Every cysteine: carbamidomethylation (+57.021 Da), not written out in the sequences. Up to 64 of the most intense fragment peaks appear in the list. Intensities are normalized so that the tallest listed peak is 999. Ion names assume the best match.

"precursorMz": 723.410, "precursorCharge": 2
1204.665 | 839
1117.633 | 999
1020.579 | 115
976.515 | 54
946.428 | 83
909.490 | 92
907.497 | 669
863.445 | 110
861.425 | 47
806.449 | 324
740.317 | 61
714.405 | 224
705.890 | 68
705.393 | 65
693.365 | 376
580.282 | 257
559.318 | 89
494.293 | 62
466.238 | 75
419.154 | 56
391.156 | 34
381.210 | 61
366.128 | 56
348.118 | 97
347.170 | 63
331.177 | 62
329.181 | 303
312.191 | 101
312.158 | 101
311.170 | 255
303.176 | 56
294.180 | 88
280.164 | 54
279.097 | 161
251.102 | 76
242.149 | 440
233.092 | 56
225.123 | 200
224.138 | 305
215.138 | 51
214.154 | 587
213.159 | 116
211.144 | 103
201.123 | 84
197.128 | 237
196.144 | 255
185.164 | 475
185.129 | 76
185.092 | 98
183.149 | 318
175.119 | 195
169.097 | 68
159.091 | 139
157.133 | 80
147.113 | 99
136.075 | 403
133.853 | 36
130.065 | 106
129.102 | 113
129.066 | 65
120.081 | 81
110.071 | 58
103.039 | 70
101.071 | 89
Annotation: {"y1 +R": 175.119, "y2 +Q": 303.176, "y3 +Y": 466.238, "y4 +N": 580.282, "y5 +L": 693.365, "y6 +L": 806.449, "y7 +T": 907.497, "y8 +I": 1020.579, "y9 +P": 1117.633, "y9^2": 559.318, "y10 +S": 1204.665, "b2 +QL": 242.149, "b3 +S": 329.181, "b2-H2O": 224.138, "b2-NH3": 225.123, "b3-H2O": 311.170, "b3-NH3": 312.158, "a1": 101.071, "a2": 214.154, "prec-H2O^2": 714.405, "internal PI-CO": 183.149, "internal SP": 185.092, "internal IT-H2O": 197.128, "internal LS": 201.123, "internal PI": 211.144, "internal IT": 215.138, "internal PIT-H2O": 294.180, "internal PIT": 312.191, "imm(Y)": 136.075}
Call: QLSPITLLNYQR
Confidence in the match: 0.99
Lower-ranked matches: n/a
Chemical formula: C65H108N18O19
Calculated mass: 1444.8038 Da
Share of listed intensity explained: 71%
Backbone bonds with an ion: 10 of 11
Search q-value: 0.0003
Residues the ladder does not order: Q1-L2

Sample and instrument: Digestion of the proteins employed trypsin. The technique used to fragment the peptides was HCD.